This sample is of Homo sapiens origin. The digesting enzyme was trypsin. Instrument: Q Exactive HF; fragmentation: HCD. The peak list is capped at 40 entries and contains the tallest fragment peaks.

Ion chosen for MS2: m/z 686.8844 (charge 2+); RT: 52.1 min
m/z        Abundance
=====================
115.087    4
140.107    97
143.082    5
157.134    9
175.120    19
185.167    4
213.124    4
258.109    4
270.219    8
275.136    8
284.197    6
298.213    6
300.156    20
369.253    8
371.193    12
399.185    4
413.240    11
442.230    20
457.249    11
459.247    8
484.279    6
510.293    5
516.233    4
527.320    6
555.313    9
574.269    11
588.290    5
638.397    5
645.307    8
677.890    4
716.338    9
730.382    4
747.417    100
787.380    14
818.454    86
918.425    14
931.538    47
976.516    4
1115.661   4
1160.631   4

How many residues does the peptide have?
A total of 12 residues.

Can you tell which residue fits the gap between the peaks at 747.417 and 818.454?
That is a gap of 71.037, so it matches alanine (A) (residue mass 71.037).

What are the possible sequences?
AADK[+56.0262]LAPAQYIR - 90%

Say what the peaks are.
y1 175.120
y6 747.417
y7 818.454
y8 931.538
y9 1115.661
b2 143.082
b3 258.109
b4 442.230
b5 555.313
a2 115.087
a5 527.320
internal-K[+56.0262]L-CO 270.219
internal-K[+56.0262]L 298.213
internal-DK[+56.0262] 300.156
internal-K[+56.0262]LA 369.253
internal-ADK[+56.0262] 371.193
internal-DK[+56.0262]L 413.240
internal-ADK[+56.0262]L 484.279

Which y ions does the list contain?
y1, y6, y7, y8 and y9.

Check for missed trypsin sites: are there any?
None were missed.

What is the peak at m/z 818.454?
m/z 818.454 represents y7, namely the last 7 residues (APAQYIR), charge 1+.